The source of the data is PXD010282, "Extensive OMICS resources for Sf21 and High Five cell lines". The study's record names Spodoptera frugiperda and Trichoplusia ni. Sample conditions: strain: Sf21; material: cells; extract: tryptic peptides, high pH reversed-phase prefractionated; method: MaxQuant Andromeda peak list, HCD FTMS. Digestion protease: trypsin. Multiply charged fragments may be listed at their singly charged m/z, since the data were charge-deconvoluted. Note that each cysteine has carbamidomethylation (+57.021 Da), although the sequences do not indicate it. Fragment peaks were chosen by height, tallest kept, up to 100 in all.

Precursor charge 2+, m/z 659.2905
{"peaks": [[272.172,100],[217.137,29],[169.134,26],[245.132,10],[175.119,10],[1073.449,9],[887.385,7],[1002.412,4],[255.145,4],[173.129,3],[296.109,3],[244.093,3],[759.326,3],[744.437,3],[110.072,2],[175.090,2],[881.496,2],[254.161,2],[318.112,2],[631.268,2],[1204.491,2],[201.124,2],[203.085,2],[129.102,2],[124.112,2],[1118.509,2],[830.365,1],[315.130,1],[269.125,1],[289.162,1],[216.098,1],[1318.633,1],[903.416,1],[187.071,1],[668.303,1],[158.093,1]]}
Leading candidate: IMADGAQEDDPR
Probability correct: 99%
Calculated monoisotopic mass: 1316.5667 Da
Bond coverage: 9 of 11
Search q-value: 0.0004
Neutral mass: 1316.566 Da
Stretches of unproven order: E8-D10
Peaks accounted for: 272.172 (y2); 217.137 (a2); 245.132 (b2); 175.119 (y1); 1073.449 (y10); 887.385 (y8); 1002.412 (y9); 255.145 (y2-NH3); 244.093 (internal-ADG); 759.326 (y6); 175.090 (internal-MA-CO); 254.161 (y2-H2O); 318.112 (internal-MAD); 631.268 (y5); 1204.491 (y11); 203.085 (internal-MA); 830.365 (y7); 315.130 (internal-ADGA); 187.071 (internal-AD); 158.093 (y1-NH3)